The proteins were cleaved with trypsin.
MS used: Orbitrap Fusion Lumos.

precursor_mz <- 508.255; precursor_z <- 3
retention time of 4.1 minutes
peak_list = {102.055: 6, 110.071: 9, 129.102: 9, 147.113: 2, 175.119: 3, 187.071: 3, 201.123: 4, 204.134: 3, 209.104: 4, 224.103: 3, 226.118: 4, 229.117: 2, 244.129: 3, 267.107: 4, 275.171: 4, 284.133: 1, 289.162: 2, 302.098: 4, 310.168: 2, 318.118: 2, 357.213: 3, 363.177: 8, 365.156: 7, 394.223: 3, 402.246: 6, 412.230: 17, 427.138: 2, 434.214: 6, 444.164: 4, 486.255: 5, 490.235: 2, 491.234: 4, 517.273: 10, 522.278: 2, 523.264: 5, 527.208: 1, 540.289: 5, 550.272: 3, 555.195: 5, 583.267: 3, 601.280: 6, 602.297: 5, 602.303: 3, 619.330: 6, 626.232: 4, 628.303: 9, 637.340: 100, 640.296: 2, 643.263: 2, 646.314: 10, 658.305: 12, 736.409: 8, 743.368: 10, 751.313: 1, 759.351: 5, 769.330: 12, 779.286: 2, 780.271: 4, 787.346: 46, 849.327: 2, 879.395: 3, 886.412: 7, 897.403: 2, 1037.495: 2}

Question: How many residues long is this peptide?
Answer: 14 residues.

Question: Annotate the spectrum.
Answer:
147.113 → y1 +K
204.134 → y2 +G
275.171 → y3 +A
412.230 → y4 +H
540.289 → y5 +Q
637.340 → y6 +P
736.409 → y7 +V
1037.495 → y10 +DGE
244.129 → b2 +KD
357.213 → b3 +L
486.255 → b4 +E
601.280 → b5 +D
658.305 → b6 +G
787.346 → b7 +E
886.412 → b8 +V
129.102 → y1-H2O
523.264 → y5-NH3
226.118 → b2-H2O
583.267 → b5-H2O
640.296 → b6-H2O
769.330 → b7-H2O
759.351 → a7
187.071 → int GE
201.123 → int DL-CO
209.104 → int HA
229.117 → int DL
302.098 → int EDG
363.177 → int PQH
434.214 → int PQHA
491.234 → int PQHAG
102.055 → imm E
110.071 → imm H

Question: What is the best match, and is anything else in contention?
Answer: KDLEDGEVPQHAGK
Estimated confidence: secure, 99%

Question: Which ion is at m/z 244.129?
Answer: The ion b2 accounts for m/z 244.129: the first 2 residues (KD), charge 1+.